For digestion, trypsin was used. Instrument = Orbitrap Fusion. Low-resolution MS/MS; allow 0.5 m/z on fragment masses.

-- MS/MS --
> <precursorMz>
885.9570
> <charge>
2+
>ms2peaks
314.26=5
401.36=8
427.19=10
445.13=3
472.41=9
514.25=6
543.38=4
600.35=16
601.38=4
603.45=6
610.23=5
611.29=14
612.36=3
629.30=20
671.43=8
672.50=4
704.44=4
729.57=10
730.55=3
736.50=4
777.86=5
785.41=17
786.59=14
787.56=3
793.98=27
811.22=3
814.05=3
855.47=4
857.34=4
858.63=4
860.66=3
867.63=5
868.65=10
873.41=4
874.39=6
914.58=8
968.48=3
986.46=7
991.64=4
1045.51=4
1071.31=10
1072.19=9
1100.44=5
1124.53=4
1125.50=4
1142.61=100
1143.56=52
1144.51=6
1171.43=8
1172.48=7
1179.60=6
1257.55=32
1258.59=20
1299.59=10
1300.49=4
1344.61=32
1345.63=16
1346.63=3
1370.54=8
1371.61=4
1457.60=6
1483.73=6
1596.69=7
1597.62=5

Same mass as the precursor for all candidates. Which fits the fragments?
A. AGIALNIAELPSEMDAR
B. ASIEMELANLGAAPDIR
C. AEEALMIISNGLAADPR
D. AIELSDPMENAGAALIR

Result: D, AIELSDPMENAGAALIR.

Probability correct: 99%
Explained peaks: 401.36 (y3), 472.41 (y4), 543.38 (y5), 600.35 (y6), 671.43 (y7), 785.41 (y8), 914.58 (y9), 1045.51 (y10), 1142.61 (y11), 1257.55 (y12), 1344.61 (y13), 1457.60 (y14), 729.57 (y14++), 793.98 (y15++), 314.26 (b3), 427.19 (b4), 514.25 (b5), 629.30 (b6), 857.34 (b8), 986.46 (b9), 1100.44 (b10), 1171.43 (b11), 1299.59 (b13), 1370.54 (b14), 1483.73 (b15), 1596.69 (b16), 1124.53 (y11-H2O), 611.29 (b6-H2O), 968.48 (b9-H2O), 612.36 (b6-H2O iso1), 672.50 (y7 iso1), 1143.56 (y11 iso1), 1172.48 (b11 iso1), 1258.59 (y12 iso1), 1300.49 (b13 iso1), 1345.63 (y13 iso1), 1371.61 (b14 iso1), 1597.62 (b16 iso1)